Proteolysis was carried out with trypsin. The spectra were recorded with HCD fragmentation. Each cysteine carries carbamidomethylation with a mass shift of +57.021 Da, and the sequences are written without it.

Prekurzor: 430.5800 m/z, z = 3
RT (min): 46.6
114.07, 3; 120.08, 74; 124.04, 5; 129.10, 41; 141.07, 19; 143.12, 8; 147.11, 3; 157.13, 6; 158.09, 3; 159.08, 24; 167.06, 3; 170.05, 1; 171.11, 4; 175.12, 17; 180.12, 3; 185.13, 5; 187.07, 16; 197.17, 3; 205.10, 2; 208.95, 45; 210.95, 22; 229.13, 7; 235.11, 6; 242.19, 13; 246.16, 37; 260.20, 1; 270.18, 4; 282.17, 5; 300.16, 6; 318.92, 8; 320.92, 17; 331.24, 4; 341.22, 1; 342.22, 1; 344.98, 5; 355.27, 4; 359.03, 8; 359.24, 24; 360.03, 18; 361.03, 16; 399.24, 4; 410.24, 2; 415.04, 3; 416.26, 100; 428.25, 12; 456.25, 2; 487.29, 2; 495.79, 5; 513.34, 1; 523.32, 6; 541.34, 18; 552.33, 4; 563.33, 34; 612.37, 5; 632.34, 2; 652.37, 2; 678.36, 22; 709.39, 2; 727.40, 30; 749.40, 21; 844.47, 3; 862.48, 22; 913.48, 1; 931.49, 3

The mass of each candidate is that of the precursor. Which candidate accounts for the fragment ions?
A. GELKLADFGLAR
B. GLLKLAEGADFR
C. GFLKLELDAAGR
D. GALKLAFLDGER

Answer: A
b and y ions matched: 19 for A, 2 for B, 2 for C and 1 for D.

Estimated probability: 99%
Ion assignments:
  120.08 Imm-F
  143.12 int GL-CO
  157.13 int LA-CO
  158.09 y1-NH3
  159.08 a2
  171.11 int GL
  175.12 y1
  180.12 y3++
  185.13 int LA
  187.07 b2
  205.10 int FG
  229.13 y2-NH3
  242.19 int LK
  246.16 y2
  282.17 y5++
  300.16 b3
  342.22 y3-NH3
  355.27 int LKL
  359.24 y3
  399.24 y4-NH3
  410.24 b4-H2O
  416.26 y4
  428.25 b4
  495.79 y9++
  513.34 a5
  523.32 b5-H2O
  541.34 b5
  552.33 y10++
  563.33 y5
  612.37 b6
  678.36 y6
  709.39 b7-H2O
  727.40 b7
  749.40 y7
  844.47 y8-H2O
  862.48 y8
  913.48 b9-H2O
  931.49 b9